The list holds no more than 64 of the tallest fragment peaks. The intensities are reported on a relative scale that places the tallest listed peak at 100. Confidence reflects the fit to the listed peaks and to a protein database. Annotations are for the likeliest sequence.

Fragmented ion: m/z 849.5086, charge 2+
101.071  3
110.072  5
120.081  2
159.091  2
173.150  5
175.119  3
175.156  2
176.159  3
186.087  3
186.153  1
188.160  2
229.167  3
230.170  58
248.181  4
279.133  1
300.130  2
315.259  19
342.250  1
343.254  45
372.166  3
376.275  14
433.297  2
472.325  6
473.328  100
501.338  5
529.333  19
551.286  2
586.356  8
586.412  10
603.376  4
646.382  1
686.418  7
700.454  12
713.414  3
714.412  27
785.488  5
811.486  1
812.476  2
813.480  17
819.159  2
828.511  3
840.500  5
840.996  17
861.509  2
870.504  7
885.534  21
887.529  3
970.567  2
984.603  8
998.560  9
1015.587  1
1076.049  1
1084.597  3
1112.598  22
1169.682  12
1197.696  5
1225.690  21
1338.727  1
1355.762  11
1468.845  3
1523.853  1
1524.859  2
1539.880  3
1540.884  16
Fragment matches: none made
Potential peptides: unassigned
Measured neutral mass: 1697.003 Da

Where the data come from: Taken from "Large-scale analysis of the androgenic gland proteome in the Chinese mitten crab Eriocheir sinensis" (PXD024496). The material is from Eriocheir sinensis. Proteome profiling of the androgenic gland of the Chinese mitten crab, part of a genome project that combined multiple omics to study sexual development. Androgenic gland samples from three crabs were analysed with no experimental groups. Recorded for this sample: material: androgenic gland. Peptides were produced with trypsin as the protease. Recorded with HCD fragmentation (instrument: Q Exactive HF).